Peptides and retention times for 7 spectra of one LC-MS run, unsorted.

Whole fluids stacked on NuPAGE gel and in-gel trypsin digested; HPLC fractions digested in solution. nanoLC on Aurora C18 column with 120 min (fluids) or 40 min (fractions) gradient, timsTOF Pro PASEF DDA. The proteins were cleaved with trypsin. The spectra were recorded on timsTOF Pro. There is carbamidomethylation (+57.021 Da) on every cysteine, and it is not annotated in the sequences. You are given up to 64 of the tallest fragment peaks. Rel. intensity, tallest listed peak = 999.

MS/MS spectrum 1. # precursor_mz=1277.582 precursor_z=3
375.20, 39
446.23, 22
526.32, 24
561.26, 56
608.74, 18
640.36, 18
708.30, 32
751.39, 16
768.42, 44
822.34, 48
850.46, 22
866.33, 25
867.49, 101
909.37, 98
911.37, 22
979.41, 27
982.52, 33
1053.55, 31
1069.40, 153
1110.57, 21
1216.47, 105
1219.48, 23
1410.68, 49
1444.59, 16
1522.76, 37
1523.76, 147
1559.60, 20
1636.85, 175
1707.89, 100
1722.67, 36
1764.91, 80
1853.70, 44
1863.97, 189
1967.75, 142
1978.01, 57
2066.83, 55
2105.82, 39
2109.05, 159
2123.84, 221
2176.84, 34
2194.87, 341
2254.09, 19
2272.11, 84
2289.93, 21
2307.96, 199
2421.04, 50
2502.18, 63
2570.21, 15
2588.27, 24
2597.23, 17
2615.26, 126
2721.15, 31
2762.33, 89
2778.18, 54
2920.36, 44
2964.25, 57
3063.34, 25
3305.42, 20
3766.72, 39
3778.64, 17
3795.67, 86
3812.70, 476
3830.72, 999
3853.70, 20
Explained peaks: 375.20 (y3), 446.23 (y4), 526.32 (b5), 561.26 (y5), 608.74 (y10^2), 640.36 (b6), 708.30 (y6), 751.39 (b7-NH3), 768.42 (b7), 822.34 (y7), 850.46 (b8-NH3), 867.49 (b8), 909.37 (y8), 982.52 (b9), 1053.55 (b10), 1069.40 (y9), 1110.57 (b11), 1216.47 (y10), 1410.68 (b14), 1444.59 (y12), 1523.76 (b15), 1559.60 (y13), 1636.85 (b16), 1707.89 (b17), 1722.67 (y14), 1764.91 (b18), 1853.70 (y15), 1863.97 (b19), 1967.75 (y16), 1978.01 (b20), 2066.83 (y17), 2105.82 (y18-H2O), 2109.05 (b21), 2123.84 (y18), 2194.87 (y19), 2254.09 (b22-H2O), 2272.11 (b22), 2289.93 (y20-H2O), 2307.96 (y20), 2421.04 (y21), 2502.18 (b24), 2597.23 (b25-H2O), 2615.26 (b25), 2721.15 (y24), 2762.33 (b26), 2778.18 (y25), 2964.25 (y27), 3305.42 (y30), 3830.72 (precursor)
Top hit: LEGLLNQVDAGGDQIIAGVNMYDDIFCSNM(ox)DANNK (confidence 99%)
RT (min): 96.6

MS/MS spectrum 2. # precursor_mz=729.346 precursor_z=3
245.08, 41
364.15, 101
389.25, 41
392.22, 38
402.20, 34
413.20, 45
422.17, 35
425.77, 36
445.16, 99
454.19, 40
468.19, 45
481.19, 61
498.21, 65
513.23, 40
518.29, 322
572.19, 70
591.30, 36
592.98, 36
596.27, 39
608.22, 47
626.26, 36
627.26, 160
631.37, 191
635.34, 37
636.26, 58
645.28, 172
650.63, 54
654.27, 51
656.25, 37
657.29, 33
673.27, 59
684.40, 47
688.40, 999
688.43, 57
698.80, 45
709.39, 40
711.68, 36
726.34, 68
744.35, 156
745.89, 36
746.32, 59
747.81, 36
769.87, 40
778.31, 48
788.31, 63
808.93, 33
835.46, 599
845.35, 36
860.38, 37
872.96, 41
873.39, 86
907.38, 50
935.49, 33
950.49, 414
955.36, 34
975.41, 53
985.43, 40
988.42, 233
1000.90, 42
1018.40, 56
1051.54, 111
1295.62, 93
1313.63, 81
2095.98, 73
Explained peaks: 245.08 (int ED), 364.15 (int DFT), 389.25 (y3), 402.20 (b4), 518.29 (y4), 631.37 (y5), 645.28 (b6), 688.40 (y6), 726.34 (b7-H2O), 744.35 (b7), 835.46 (y7), 873.39 (b8), 950.49 (y8), 988.42 (b9), 1051.54 (y9), 1295.62 (y11-H2O), 1313.63 (y11)
Top hit: TVNSNEVEDFTDFGIETIR (confidence 99%)
RT (min): 81.6

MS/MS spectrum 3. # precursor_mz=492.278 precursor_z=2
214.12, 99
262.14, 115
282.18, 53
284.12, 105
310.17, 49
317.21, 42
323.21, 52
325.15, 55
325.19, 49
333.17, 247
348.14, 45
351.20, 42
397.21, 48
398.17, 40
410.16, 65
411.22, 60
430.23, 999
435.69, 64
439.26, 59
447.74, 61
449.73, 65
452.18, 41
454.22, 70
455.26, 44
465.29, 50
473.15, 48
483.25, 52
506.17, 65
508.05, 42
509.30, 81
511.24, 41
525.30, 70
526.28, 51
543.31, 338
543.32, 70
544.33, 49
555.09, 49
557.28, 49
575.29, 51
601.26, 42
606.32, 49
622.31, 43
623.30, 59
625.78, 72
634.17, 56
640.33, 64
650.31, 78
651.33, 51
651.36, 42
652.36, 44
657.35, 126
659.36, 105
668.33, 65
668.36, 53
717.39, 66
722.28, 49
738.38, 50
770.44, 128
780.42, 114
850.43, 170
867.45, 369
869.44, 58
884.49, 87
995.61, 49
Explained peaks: 214.12 (b2), 262.14 (y2), 282.18 (int LPA), 284.12 (int PAD), 310.17 (b3-NH3), 333.17 (y3), 397.21 (int LPAD), 430.23 (y4), 455.26 (int NLNL), 525.30 (y5-H2O), 526.28 (y5-NH3), 543.32 (y5), 640.33 (y6-NH3), 657.35 (y6), 770.44 (y7), 867.45 (y8-NH3), 884.49 (y8)
Top hit: VNLNLPADK (confidence 99%)
RT (min): 36.2

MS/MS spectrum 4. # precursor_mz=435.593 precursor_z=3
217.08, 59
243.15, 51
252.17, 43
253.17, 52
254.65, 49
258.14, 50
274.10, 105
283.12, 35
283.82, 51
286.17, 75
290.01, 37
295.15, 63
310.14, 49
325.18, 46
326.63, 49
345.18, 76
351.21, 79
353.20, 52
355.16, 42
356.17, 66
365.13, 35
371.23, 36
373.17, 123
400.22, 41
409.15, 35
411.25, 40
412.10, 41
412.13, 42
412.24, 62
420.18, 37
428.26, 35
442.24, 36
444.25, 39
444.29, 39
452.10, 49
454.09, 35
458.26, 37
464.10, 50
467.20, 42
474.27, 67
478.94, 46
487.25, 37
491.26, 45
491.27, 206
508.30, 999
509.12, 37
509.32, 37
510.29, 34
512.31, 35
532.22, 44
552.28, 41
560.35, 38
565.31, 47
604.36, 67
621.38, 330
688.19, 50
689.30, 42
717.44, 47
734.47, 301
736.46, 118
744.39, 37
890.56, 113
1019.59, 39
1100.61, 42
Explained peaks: 217.08 (int SE), 254.65 (y4^2), 286.17 (b3), 295.15 (y2-NH3), 373.17 (int VSEG), 411.25 (y3), 491.27 (y4-NH3), 508.30 (y4), 604.36 (y5-NH3), 621.38 (y5), 717.44 (y6-NH3), 734.47 (y6), 890.56 (y8), 1019.59 (y9)
Top hit: VVSEGVLIPVHR (confidence 99%)
RT (min): 43.0

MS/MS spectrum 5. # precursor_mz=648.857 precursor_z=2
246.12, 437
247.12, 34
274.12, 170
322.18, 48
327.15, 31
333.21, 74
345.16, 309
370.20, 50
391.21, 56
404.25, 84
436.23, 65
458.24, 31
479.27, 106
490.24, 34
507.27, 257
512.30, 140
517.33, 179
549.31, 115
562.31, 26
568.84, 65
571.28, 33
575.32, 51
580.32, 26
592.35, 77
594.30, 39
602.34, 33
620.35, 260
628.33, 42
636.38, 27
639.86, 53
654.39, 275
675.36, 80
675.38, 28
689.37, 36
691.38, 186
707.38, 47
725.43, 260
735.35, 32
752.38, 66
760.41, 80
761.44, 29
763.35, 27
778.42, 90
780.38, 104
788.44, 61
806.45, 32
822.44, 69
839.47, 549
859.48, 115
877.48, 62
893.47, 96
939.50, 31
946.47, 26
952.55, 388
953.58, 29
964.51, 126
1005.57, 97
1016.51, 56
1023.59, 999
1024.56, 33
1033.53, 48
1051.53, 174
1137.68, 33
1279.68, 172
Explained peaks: 246.12 (a2), 274.12 (b2), 322.18 (int AHL), 327.15 (b3-H2O), 333.21 (y3), 345.16 (b3), 370.20 (int ALNA), 404.25 (y4), 458.24 (b4), 512.30 (y10^2), 517.33 (y5), 568.84 (y11^2), 636.38 (y6-H2O), 654.39 (y6), 725.43 (y7), 752.38 (a7), 763.35 (b7-NH3), 780.38 (b7), 822.44 (y8-NH3), 839.47 (y8), 893.47 (b8), 952.55 (y9), 964.51 (b9), 1005.57 (y10-H2O), 1023.59 (y10), 1033.53 (b10-H2O), 1051.53 (b10)
Top hit: CIALNAHLASVK (confidence 99%)
RT (min): 38.2

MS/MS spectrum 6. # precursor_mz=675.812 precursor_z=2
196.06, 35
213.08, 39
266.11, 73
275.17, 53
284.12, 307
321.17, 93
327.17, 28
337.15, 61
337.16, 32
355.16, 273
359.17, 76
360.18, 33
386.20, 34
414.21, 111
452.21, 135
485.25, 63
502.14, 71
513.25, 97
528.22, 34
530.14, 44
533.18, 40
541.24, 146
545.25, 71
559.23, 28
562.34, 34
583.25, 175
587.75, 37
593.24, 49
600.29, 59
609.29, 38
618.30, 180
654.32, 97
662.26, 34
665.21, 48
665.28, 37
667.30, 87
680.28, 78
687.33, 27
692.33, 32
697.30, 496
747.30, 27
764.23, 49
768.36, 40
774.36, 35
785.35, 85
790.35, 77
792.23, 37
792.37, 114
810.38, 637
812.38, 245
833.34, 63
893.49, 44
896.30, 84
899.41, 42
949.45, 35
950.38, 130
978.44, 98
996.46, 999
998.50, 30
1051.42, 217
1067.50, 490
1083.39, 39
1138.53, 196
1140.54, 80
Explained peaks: 213.08 (b2), 266.11 (b3-H2O), 284.12 (b3), 321.17 (y3), 327.17 (a4), 337.15 (b4-H2O), 355.16 (b4), 414.21 (int WLN), 452.21 (y4), 485.25 (int AWLN), 513.25 (a5), 541.24 (b5), 545.25 (int WLNM), 583.25 (y5), 609.29 (y11-H2O^2), 618.30 (y11^2), 654.32 (b6), 667.30 (precursor-NH3^2), 680.28 (y6-NH3), 697.30 (y6), 768.36 (b7), 792.37 (y7-H2O), 810.38 (y7), 899.41 (b8), 978.44 (y8-H2O), 996.46 (y8), 1067.50 (y9), 1138.53 (y10)
Top hit: DPAAWLNMMSSK (confidence 99%)
RT (min): 75.8

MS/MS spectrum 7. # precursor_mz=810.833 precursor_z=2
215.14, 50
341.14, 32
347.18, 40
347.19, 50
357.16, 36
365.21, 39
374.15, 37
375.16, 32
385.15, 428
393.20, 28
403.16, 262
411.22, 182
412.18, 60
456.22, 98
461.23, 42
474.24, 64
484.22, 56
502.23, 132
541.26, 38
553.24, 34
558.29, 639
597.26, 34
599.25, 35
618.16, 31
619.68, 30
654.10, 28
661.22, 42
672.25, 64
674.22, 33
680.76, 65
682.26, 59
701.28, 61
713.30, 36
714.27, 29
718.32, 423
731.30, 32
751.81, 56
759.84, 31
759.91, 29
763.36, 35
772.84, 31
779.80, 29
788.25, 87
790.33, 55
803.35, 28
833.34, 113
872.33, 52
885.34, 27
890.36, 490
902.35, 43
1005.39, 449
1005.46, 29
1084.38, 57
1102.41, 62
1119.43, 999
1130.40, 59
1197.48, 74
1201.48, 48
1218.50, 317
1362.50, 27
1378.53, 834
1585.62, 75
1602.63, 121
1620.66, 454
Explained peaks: 215.14 (a2), 341.14 (int PNE), 347.19 (y3), 374.15 (int CVN), 385.15 (b3-H2O), 403.16 (b3), 461.23 (y4), 474.24 (a4), 484.22 (b4-H2O), 502.23 (b4), 541.26 (y5-NH3), 558.29 (y5), 680.76 (y12-H2O^2), 701.28 (y6-NH3), 714.27 (b6-NH3), 718.32 (y6), 731.30 (b6), 833.34 (y7), 885.34 (b8-H2O), 890.36 (y8), 1005.39 (y9), 1102.41 (y10-NH3), 1119.43 (y10), 1201.48 (y11-NH3), 1218.50 (y11), 1378.53 (y12), 1620.66 (precursor)
Top hit: ELCVNDGDCPNEAK (confidence 99%)
RT (min): 24.0